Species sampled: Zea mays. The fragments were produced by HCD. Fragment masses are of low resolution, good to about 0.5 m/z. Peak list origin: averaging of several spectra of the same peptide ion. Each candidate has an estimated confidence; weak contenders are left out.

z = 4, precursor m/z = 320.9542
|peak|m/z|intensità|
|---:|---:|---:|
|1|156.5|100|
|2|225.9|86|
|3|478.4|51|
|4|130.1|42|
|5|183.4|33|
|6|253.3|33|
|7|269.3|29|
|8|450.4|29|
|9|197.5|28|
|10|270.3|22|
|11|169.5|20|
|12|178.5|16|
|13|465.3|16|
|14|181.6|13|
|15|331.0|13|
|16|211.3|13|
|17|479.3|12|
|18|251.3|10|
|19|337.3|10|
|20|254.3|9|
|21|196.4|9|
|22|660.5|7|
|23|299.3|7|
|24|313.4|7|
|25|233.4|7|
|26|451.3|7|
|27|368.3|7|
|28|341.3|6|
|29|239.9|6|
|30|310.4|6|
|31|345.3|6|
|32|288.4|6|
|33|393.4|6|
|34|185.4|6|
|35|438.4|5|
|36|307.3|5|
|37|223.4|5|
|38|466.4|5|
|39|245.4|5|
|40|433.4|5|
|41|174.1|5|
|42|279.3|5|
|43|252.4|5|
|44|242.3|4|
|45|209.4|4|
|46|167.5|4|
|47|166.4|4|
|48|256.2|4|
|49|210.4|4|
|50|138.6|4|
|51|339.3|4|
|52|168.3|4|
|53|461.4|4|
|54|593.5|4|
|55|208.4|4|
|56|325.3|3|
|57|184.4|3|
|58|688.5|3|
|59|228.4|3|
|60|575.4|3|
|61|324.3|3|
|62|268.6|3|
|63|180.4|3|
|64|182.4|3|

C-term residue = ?
That is histidine (H).

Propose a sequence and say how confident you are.
1) LRAHPLKPVIH (confidence 99%)

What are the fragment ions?
y2 (269.3), y3 (368.3), y4 (465.3), y5 (593.5), b3 (341.3), b4 (478.4), b5 (575.4), b6 (688.5), b2-NH3 (253.3), b4-NH3 (461.4), a4 (450.4), y4 iso1 (466.4), b4 iso1 (479.3)

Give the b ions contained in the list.
b3, b4, b5 and b6.

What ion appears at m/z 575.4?
m/z 575.4: b5, the first 5 residues (LRAHP), charge 1+.